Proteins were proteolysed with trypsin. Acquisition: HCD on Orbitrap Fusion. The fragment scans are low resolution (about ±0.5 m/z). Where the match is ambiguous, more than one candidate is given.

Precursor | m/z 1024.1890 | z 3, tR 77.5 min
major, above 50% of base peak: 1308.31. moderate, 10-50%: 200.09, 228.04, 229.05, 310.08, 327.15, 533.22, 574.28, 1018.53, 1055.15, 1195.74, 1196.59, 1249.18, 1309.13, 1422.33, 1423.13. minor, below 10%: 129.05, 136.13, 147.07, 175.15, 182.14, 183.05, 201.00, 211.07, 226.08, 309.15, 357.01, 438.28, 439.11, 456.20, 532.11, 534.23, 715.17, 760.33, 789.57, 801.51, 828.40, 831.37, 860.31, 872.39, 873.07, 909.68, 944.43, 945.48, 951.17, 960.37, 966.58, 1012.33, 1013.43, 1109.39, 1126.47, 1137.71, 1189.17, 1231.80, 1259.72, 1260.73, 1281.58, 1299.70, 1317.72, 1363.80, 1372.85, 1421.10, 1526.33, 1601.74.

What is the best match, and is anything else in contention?
#1 QVVEPGAPALHAIADHFGANMIAADGTLQR (firm, 99%)

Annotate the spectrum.
175.15 (y1+), 574.28 (y5+), 831.37 (y8+), 944.43 (y9+), 1260.73 (y12+), 1317.72 (y13+), 1601.74 (y15+), 801.51 (y15++), 951.17 (y18++), 1195.74 (y23++), 1259.72 (y25++), 1308.31 (y26++), 872.39 (y26+++), 1372.85 (y27++), 1422.33 (y28++), 228.04 (b2+), 327.15 (b3+), 456.20 (b4+), 1249.18 (b25++), 1363.80 (y27-H2O++), 211.07 (b2-NH3+), 309.15 (b3-H2O+), 310.08 (b3-NH3+), 438.28 (b4-H2O+), 200.09 (a2+), 1055.15 (y20++ or b21-H2O++), 1018.53 (parent-H2O+++)

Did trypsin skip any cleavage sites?
Missed cleavages: none.

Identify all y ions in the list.
y1, y5, y8, y9, y12, y13, y15, y18, y23, y25, y26, y27 and y28.

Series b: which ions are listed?
b2, b3, b4 and b25.

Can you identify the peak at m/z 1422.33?
m/z 1422.33 = y28++; the last 28 residues (VEPGAPALHAIADHFGANMIAADGTLQR), charge 2+.